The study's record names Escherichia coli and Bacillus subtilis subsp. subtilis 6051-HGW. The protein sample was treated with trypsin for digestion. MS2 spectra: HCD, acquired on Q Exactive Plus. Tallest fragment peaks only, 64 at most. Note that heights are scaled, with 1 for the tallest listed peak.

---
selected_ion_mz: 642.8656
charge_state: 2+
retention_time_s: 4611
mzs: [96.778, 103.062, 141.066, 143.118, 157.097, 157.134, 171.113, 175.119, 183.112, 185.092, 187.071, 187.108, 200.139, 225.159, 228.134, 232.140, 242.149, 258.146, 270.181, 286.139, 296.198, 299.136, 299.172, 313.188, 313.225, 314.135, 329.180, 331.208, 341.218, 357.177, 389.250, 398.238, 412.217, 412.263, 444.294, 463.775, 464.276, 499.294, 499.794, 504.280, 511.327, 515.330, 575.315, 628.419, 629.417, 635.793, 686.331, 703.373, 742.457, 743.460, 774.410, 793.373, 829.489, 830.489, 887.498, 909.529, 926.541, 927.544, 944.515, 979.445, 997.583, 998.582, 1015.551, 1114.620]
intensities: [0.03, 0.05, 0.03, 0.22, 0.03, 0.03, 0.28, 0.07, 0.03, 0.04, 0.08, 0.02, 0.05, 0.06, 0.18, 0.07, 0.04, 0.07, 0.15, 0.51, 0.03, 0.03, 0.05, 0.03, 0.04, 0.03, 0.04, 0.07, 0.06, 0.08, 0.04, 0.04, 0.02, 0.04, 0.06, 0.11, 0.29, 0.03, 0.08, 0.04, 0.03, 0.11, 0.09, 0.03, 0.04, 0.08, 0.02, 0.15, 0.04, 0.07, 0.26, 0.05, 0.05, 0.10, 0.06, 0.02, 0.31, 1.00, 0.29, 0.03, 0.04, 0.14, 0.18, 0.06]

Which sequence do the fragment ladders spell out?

The precursor at m/z 642.8656, charge 2+, has a neutral mass of 1283.717 Da.

Stepping through the y ions from the C-terminus, beginning from water plus a proton (19.018):
y1 175.119: +156.101 = R
y3 389.250: +214.131 = a gap, perhaps L/I + T
y4 504.280: +115.030 = D
y5 575.315: +71.035 = A
y6 703.373: +128.058 = Q
y7 774.410: +71.037 = A
y8 887.498: +113.088 = L/I
y9 944.515: +57.017 = G
y10 1015.551: +71.036 = A
y11 1114.620: +99.069 = V
From: last y ion; to: whole peptide (MH+); difference: 170.10 = a gap, perhaps A + V, or G + L/I

b ladder, starting at 1.007 for a proton, read from the N-terminus:
b2 171.113: +170.106 = a gap, perhaps A + V, or G + L/I
b3 270.181: +99.068 = V
b4 341.218: +71.037 = A
b5 398.238: +57.020 = G
b6 511.327: +113.089 = L/I

That gives <gap 170.106>VAGLAQAD<gap 214.131>R; these steps do not settle the rest. I and L are not distinguished.

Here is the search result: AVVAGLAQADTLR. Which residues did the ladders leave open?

Gap 170.106 -> AV (170.106)
Gap 214.131 -> TL (214.132)
Whole peptide: calculated 1283.720 Da, measured 1283.717.

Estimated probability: 99%
Annotated peaks:
ion	m/z
y1	175.119
y3	389.250
y4	504.280
y5	575.315
y6	703.373
y7	774.410
y8	887.498
y9	944.515
y10	1015.551
y11	1114.620
b2	171.113
b3	270.181
b4	341.218
b5	398.238
b6	511.327
a2	143.118
a4	313.225
internal-VAG	228.134
internal-AGL	242.149
internal-LAQ	313.188